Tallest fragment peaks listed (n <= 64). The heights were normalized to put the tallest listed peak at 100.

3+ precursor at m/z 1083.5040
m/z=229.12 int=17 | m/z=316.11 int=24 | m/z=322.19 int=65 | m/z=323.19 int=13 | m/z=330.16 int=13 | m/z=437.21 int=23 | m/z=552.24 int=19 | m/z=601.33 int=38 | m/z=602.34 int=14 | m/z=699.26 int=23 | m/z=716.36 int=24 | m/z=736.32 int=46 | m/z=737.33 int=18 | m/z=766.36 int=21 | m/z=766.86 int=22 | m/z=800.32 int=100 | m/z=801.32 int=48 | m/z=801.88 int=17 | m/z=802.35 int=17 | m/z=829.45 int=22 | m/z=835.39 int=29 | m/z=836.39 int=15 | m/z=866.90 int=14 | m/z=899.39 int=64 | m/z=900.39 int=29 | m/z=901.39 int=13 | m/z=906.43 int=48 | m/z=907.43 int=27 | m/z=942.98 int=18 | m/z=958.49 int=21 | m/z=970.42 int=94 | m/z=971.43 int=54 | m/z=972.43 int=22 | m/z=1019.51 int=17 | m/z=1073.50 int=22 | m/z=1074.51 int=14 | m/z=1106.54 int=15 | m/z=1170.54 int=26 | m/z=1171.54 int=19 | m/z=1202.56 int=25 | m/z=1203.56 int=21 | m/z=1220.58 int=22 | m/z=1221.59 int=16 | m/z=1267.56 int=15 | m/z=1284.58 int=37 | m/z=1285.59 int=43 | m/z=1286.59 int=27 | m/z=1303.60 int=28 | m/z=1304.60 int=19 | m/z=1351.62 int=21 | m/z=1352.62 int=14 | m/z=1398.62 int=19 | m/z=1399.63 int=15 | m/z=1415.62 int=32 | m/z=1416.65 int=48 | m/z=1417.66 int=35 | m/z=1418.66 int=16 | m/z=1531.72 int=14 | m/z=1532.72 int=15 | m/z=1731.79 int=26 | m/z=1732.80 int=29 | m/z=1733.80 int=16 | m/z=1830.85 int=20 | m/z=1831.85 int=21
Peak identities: none
Best candidate: none found
Measured neutral mass: 3247.490 Da

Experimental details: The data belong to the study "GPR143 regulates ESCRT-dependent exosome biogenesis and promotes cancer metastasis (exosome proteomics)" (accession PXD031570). Taxon: Homo sapiens. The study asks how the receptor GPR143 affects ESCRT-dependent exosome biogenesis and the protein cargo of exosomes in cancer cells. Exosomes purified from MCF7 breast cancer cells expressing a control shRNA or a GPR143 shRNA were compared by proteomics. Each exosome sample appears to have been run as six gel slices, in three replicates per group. The sample: strain: MCF7; material: exosomes. Run on Q Exactive. MS2 resolution: low (0.5 m/z tolerance).